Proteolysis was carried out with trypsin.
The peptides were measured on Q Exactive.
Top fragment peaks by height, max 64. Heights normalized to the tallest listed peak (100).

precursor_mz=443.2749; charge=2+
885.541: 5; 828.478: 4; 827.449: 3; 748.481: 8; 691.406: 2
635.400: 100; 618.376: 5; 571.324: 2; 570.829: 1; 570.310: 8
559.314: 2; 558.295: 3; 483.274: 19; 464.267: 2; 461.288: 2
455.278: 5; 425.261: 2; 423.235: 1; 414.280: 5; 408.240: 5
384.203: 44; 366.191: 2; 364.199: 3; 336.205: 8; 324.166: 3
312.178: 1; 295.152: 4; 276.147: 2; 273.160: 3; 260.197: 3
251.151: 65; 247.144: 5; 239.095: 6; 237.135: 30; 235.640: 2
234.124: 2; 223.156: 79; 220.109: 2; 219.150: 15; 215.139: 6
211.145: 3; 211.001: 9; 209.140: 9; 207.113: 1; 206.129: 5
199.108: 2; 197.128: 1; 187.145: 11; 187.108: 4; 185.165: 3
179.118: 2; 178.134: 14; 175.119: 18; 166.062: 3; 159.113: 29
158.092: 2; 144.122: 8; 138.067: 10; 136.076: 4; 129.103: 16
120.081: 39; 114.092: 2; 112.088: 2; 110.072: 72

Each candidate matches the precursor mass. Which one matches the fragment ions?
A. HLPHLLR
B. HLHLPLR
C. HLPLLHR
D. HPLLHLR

C
For the b and y ions, the match counts are 4 for A, 4 for B, 7 for C and 4 for D.

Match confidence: high, 98%
Matched peaks:
imm. H 110.07
imm. R-NH3 112.09
y1-NH3 158.09
y1 175.12
int. LP 211.15
a2 223.16
b2 251.15
y2-NH3 295.15
y2 312.18
y3-NH3 408.24
y3 425.26
b4 461.29
y5-NH3 618.38
y5 635.40
y6 748.48
prec 885.54